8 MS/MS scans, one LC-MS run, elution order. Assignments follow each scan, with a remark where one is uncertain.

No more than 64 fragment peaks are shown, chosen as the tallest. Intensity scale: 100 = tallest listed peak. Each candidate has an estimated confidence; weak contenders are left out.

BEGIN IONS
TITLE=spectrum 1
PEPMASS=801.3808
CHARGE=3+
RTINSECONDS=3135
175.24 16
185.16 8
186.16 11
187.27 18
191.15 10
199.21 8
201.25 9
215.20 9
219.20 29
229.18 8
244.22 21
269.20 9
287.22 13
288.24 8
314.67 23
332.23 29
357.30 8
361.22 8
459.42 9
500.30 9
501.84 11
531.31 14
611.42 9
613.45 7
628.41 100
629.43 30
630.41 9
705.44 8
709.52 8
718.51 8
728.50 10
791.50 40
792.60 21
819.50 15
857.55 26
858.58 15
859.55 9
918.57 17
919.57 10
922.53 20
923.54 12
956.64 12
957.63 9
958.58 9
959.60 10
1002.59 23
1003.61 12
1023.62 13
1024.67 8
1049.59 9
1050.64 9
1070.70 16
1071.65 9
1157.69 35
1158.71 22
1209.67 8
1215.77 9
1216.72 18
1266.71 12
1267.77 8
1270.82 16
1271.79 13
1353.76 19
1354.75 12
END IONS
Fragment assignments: 175.24 y1, 361.22 y3, 531.31 y5, 628.41 y6, 791.50 y7, 922.53 y8, 1023.62 y9, 1209.67 y11, 1266.71 y12, 1353.76 y13, 244.22 b2, 357.30 b3, 705.44 b6, 819.50 b7, 918.57 b8, 1049.59 b9, 611.42 y6-NH3, 629.43 y6 iso1, 919.57 b8 iso1, 923.54 y8 iso1, 1024.67 y9 iso1, 1267.77 y12 iso1, 1354.75 y13 iso1
Likeliest peptide: KDLYANNVMSGGT(fo)TMYPGIADR
How sure: favoured
Alternative assignments: KDLYANNVMSGGTT(fo)MYPGIADR (outside chance); KDLYANNVMS(fo)GGTTMYPGIADR (outside chance)
The doubt is over which residue is modified.

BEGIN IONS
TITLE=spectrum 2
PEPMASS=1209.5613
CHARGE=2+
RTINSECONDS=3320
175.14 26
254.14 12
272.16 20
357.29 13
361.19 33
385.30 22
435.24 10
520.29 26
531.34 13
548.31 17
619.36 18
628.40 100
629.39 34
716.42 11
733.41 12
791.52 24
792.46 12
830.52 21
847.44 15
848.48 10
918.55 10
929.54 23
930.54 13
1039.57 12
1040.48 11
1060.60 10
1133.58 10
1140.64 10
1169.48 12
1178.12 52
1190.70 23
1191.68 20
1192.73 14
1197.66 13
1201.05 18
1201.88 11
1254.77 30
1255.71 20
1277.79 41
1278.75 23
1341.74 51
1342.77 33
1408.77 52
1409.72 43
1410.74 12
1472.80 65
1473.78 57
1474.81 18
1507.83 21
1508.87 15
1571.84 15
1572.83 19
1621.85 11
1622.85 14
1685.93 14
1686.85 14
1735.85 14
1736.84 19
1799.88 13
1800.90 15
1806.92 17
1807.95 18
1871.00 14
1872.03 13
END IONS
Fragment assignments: 175.14 y1, 361.19 y3, 628.40 y6, 791.52 y7, 1039.57 y9, 1140.64 y10, 1197.66 y11, 1254.77 y12, 1341.74 y13, 1472.80 y14, 1571.84 y15, 1685.93 y16, 1799.88 y17, 1871.00 y18, 272.16 b2, 385.30 b3, 548.31 b4, 619.36 b5, 733.41 b6, 847.44 b7, 254.14 b2-H2O, 716.42 b6-NH3, 830.52 b7-NH3, 929.54 b8-NH3, 1060.60 b9-NH3, 357.29 a3, 520.29 a4, 918.55 a8, 531.34 y5 or b4-NH3, 629.39 y6 iso1, 792.46 y7 iso1, 848.48 b7 iso1, 930.54 b8-NH3 iso1, 1255.71 y12 iso1, 1342.77 y13 iso1, 1473.78 y14 iso1, 1686.85 y16 iso1, 1800.90 y17 iso1, 1872.03 y18 iso1
Likeliest peptide: (fo)-KDLYANNVMSGGTTM(ox)YPGIADR
How sure: uncertain
Alternative assignments: K(fo)DLYANNVMSGGTTM(ox)YPGIADR (outside chance)
The doubt is over which residue is modified.

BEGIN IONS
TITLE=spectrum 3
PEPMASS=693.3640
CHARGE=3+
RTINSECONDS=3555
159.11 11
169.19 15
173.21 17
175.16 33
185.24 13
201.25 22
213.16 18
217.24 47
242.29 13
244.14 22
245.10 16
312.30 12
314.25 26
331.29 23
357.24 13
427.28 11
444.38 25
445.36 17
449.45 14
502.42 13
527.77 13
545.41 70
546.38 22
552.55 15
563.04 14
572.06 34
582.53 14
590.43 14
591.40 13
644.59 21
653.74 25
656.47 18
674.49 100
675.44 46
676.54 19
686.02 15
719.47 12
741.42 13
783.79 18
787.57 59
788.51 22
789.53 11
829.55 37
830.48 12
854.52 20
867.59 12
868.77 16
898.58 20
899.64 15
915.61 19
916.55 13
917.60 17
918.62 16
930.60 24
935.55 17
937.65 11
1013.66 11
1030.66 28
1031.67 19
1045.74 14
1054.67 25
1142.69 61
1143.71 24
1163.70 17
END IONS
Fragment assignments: 175.16 y1, 331.29 y2, 444.38 y3, 545.41 y4, 674.49 y5, 787.57 y6, 915.61 y7, 1030.66 y8, 572.06 y9++, 242.29 b2, 427.28 b4, 590.43 b5, 719.47 b6, 935.55 b8, 1163.70 b10, 582.53 b10++, 314.25 y2-NH3, 656.47 y5-H2O, 898.58 y7-NH3, 546.38 y4 iso1, 675.44 y5 iso1, 788.51 y6 iso1, 916.55 y7 iso1, 1031.67 y8 iso1
Likeliest peptide: IKNAYEESLDQLETLK(fo)R
How sure: probable
Share of listed intensity explained: 48%
Order taken from the database: I1-K2, N3-A4, E7-S8

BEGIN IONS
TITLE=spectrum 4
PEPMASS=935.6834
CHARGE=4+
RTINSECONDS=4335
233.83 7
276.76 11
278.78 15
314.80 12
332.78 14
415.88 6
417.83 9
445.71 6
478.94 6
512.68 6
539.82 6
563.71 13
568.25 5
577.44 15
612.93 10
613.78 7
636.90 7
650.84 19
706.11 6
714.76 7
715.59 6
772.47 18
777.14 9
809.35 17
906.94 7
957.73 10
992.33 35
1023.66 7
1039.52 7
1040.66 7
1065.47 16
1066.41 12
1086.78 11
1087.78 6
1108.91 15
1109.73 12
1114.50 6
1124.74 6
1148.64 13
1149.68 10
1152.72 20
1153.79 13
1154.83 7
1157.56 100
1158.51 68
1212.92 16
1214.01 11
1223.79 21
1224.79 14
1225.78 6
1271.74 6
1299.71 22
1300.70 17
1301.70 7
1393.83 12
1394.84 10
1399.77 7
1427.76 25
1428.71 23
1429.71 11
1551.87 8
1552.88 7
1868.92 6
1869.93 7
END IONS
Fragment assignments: 957.73 y8, 1086.78 y9, 1223.79 y10, 1393.83 y12, 1551.87 y14, 1868.92 y17, 1065.47 y19++, 1108.91 y20++, 809.35 b4, 1039.52 b6, 1152.72 b7, 1299.71 b8, 1427.76 b9, 714.76 b9++, 1271.74 a8, 1399.77 a9, 1087.78 y9 iso1, 1153.79 b7 iso1, 1224.79 y10 iso1, 1300.70 b8 iso1, 1394.84 y12 iso1, 1428.71 b9 iso1, 1552.88 y14 iso1, 1869.93 y17 iso1
Likeliest peptide: FRC(gsh)PETLFQPSFIGMESAGIHETTYNSIMK
How sure: probable
Share of listed intensity explained: 36%
Order taken from the database: F1-P4, E5-T6, F12-I13, G14-E16, S17-A18, G19-I20, T23-K30

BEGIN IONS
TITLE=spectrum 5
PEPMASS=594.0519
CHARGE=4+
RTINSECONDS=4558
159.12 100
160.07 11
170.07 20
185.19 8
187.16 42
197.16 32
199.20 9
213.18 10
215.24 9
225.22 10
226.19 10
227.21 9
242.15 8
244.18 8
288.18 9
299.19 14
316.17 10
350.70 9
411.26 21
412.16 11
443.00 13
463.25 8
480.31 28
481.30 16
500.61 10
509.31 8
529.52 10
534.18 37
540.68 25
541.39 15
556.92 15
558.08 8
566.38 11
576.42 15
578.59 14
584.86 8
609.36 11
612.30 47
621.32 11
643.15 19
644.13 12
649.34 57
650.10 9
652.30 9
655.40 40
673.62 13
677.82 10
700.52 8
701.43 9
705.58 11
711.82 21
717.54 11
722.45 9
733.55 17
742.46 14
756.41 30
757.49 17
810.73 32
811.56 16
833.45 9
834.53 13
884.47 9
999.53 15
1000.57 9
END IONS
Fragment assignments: 480.31 y4, 609.36 y5, 756.41 y6, 884.47 y7, 443.00 y7++, 999.53 y8, 556.92 y9++, 621.32 y10++, 677.82 y11++, 810.73 y13++, 578.59 y14+++, 649.34 y16+++, 316.17 y3-NH3, 463.25 y4-NH3, 225.22 b2-H2O, 411.26 b3-H2O, 215.24 a2 or b3++, 159.12 immonium W, 757.49 y6 iso1, 1000.57 y8 iso1
Likeliest peptide: ELWET(-h2o)LHQLEIDKFEFGEK
How sure: uncertain
Alternative assignments: ELWE(-h2o)TLHQLEIDKFEFGEK (outside chance); ELWETLHQLE(-h2o)IDKFEFGEK (outside chance)
The doubt is over which residue is modified.

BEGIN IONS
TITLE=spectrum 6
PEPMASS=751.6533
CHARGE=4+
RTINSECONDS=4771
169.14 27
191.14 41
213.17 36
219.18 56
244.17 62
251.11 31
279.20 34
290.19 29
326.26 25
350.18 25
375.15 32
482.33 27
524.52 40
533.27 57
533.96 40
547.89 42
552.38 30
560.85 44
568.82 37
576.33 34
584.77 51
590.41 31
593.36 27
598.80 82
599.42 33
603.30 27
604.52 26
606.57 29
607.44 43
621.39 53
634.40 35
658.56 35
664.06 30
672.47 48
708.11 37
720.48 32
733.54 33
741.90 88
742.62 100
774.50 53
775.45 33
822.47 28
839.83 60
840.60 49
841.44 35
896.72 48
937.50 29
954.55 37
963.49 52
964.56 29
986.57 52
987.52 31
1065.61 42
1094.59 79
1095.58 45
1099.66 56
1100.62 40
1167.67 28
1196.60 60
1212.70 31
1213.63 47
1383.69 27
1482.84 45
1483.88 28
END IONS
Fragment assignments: 954.55 y10, 1167.67 y12, 1482.84 y15, 741.90 y15++, 839.83 y17++, 896.72 y18++, 251.11 b2, 219.18 b4++, 621.39 b6, 986.57 b10, 1099.66 b11, 1212.70 b12, 1196.60 b24++, 937.50 y10-NH3, 603.30 b6-H2O, 593.36 a6, 987.52 b10 iso1, 1100.62 b11 iso1, 1483.88 y15 iso1
Likeliest peptide: HIADLAGNPD(-h2o)LILPVPAFNVINGGSHAGNK
How sure: outside chance

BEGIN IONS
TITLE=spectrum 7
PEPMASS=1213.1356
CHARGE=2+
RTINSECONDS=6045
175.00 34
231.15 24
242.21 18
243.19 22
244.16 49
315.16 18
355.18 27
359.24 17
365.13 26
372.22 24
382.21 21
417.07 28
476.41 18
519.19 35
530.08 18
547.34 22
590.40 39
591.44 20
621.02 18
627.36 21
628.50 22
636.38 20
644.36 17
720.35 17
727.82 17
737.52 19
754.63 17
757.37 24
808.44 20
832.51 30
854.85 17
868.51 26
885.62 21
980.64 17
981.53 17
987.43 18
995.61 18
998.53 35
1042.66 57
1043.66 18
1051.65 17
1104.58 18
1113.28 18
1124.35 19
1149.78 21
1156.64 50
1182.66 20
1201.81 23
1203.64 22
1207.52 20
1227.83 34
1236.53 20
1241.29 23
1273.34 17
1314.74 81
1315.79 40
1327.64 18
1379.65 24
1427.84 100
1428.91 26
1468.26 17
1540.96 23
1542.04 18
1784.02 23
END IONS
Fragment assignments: 315.16 y3, 372.22 y4, 519.19 y5, 590.40 y6, 832.51 y8, 1042.66 y10, 1156.64 y11, 1227.83 y12, 1314.74 y13, 1427.84 y14, 1540.96 y15, 1784.02 y17, 242.21 b2, 757.37 b7, 885.62 b8, 998.53 b9, 355.18 y4-NH3, 382.21 b4-H2O, 868.51 b8-NH3, 980.64 b9-H2O, 591.44 y6 iso1, 1043.66 y10 iso1, 1315.79 y13 iso1, 1428.91 y14 iso1, 1542.04 y15 iso1
Likeliest peptide: IQGTLEDQIISANPLLEAFGN(-nh3)AK
How sure: favoured

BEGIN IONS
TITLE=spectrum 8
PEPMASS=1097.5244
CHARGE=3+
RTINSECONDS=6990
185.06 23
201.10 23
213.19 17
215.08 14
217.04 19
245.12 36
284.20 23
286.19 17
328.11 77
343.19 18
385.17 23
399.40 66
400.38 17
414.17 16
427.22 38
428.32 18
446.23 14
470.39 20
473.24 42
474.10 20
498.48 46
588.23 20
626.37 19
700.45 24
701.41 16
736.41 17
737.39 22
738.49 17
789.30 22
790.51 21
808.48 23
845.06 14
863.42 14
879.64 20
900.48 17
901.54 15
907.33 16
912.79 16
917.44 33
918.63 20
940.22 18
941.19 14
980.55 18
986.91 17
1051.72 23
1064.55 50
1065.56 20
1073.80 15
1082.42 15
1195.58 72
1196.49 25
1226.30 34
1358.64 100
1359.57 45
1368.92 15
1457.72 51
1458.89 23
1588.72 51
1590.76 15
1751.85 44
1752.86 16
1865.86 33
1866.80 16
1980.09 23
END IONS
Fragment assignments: no ion series assigned
Likeliest peptide: no peptide assigned

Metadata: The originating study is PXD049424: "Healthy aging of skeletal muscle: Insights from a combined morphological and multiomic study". The sample material stems from Homo sapiens. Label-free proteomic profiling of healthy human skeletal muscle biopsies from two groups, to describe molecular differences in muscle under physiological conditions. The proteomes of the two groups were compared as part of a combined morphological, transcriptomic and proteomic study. Sample details: material: skeletal muscle biopsy; clinical group: healthy (no neuromuscular disorder); extract: whole tissue protein lysate, tryptic digest. Digestion was done with trypsin. Spectra were acquired by HCD fragmentation; the instrument was Orbitrap Fusion Lumos. The fragment scans are low resolution (about ±0.5 m/z).